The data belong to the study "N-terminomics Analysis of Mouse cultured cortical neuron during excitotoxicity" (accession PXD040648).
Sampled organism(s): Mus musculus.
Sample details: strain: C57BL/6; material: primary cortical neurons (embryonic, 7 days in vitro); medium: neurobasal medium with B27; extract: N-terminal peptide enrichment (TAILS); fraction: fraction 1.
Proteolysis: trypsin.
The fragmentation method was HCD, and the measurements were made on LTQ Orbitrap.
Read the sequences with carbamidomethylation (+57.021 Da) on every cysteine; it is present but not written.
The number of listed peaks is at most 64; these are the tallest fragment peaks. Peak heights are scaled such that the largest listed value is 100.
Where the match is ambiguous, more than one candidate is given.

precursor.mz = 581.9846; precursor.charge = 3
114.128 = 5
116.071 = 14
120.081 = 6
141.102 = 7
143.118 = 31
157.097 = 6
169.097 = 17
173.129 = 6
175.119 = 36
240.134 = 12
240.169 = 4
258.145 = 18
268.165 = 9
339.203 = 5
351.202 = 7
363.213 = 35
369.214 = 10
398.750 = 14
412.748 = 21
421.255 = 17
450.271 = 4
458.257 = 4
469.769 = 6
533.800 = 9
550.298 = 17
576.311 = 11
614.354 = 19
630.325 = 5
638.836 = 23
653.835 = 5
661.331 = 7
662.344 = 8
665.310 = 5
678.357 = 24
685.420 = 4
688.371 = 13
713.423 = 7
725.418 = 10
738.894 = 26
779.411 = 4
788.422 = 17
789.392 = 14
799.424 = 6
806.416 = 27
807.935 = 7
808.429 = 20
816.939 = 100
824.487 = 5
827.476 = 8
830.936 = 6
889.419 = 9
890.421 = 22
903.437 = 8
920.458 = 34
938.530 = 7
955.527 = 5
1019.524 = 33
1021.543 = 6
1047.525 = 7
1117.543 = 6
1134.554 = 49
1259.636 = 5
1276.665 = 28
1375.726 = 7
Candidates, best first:
* PGVTVK(+28.03)DVNQQEFVR, probability 0.80
Measured neutral mass: 1742.932 Da
Peaks accounted for:
114.128 = 5 <?>
116.071 = 14 <?>
120.081 = 6 <Imm-F>
141.102 = 7 <?>
143.118 = 31 <?>
157.097 = 6 <internal GV>
169.097 = 17 <?>
173.129 = 6 <?>
175.119 = 36 <y1>
240.134 = 12 <internal GVT-18>
240.169 = 4 <?>
258.145 = 18 <internal GVT>
268.165 = 9 <?>
339.203 = 5 <?>
351.202 = 7 <?>
363.213 = 35 <b7^2>
369.214 = 10 <?>
398.750 = 14 <?>
412.748 = 21 <b8^2>
421.255 = 17 <y3>
450.271 = 4 <?>
458.257 = 4 <?>
469.769 = 6 <b9^2>
533.800 = 9 <b10^2>
550.298 = 17 <y4>
576.311 = 11 <parent-17^3>
614.354 = 19 <?>
630.325 = 5 <?>
638.836 = 23 <?>
653.835 = 5 <b12-17^2>
661.331 = 7 <y5-17>
662.344 = 8 <b12^2>
665.310 = 5 <?>
678.357 = 24 <y5>
685.420 = 4 <?>
688.371 = 13 <?>
713.423 = 7 <?>
725.418 = 10 <b7>
738.894 = 26 <?>
779.411 = 4 <?>
788.422 = 17 <?>
789.392 = 14 <y6-17>
799.424 = 6 <?>
806.416 = 27 <y6>
807.935 = 7 <?>
808.429 = 20 <?>
816.939 = 100 <?>
824.487 = 5 <b8>
827.476 = 8 <?>
830.936 = 6 <?>
889.419 = 9 <?>
890.421 = 22 <?>
903.437 = 8 <y7-17>
920.458 = 34 <y7>
938.530 = 7 <b9>
955.527 = 5 <?>
1019.524 = 33 <y8>
1021.543 = 6 <?>
1047.525 = 7 <?>
1117.543 = 6 <?>
1134.554 = 49 <y9>
1259.636 = 5 <?>
1276.665 = 28 <?>
1375.726 = 7 <?>